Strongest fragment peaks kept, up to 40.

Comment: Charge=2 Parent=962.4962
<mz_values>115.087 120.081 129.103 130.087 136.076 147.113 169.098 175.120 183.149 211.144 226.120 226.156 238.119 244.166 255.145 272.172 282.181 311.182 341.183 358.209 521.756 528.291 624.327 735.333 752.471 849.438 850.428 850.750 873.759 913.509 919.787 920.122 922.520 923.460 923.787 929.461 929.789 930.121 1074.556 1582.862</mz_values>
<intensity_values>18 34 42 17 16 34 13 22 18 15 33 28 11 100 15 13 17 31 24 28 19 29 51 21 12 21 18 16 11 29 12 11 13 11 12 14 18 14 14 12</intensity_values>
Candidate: GPRPFS[Phospho]PQPQPLALNPK, high
Modifications: phosphorylation on S6; Share of listed intensity explained: 63%; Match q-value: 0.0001; Protein: Phospholipid-binding protein (NCU02026, Q1K923); Protein positions: 420-436
Interpreted peaks:
120.081  Imm-F
129.103  y1-H2O+
130.087  y1-NH3+
147.113  y1+
183.149  internal PL-CO
211.144  internal PL
226.120  internal PQ
226.156  y2-H2O+
244.166  y2+
282.181  internal PLA
311.182  b3+
341.183  y3-NH3+
358.209  y3+
624.327  b6-H3PO4+
752.471  y7+
849.438  b8-H3PO4+
913.509  p-H3PO4++
1074.556  b10-H3PO4+
1582.862  b15-H3PO4+

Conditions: Biological source: Neurospora crassa. Sample details: strain: FGSC 2489; genotype: wild type; medium: Vogel's salts, pre-grown on 2% sucrose; treatment: D-xylose; dose: 2 mM; time: 2 minute; extract: IMAC phosphopeptide enrichment. The enzyme used for digestion was trypsin. Mass spectrometer used: Q Exactive.